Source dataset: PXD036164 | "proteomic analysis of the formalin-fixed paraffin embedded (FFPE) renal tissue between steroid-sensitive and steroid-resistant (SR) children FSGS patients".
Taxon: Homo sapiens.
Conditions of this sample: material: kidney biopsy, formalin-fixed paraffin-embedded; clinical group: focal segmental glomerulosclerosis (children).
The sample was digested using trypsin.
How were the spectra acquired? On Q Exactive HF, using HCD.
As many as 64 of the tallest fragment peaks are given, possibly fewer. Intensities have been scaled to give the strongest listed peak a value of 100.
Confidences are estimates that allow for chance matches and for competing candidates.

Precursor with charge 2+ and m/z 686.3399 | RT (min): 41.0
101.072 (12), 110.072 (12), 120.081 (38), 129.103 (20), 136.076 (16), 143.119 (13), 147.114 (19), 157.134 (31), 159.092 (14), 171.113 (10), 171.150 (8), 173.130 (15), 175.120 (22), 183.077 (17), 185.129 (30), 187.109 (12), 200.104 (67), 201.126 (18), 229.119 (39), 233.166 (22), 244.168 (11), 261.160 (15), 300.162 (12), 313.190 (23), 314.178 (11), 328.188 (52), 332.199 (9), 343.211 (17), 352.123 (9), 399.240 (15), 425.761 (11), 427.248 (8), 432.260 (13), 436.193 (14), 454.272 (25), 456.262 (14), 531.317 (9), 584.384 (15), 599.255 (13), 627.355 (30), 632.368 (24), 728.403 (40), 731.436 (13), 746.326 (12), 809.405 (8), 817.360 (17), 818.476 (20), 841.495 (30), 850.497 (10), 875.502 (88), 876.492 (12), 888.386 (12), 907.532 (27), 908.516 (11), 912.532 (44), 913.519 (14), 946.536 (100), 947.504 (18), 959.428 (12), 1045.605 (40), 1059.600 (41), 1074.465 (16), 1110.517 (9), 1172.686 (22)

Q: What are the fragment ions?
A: 120.081 imm F, 129.103 y1-H2O+, 136.076 imm Y, 147.114 y1+, 157.134 a2+, 185.129 b2+, 436.193 y3+, 599.255 y4+, 746.326 y5+, 817.360 y6+, 959.428 y8+, 1074.465 y9+

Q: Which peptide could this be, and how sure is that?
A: ALLDAAAFYC[Carbamidomethyl]EK (99%)
Likely also present: LDVVAGSVTVLSGR (2+), giving 175.120 y1+, 229.119 b2+, 328.188 b3+, 432.260 y4+, 818.476 y8+, 875.502 y9+, 946.536 y10+, 1045.605 y11+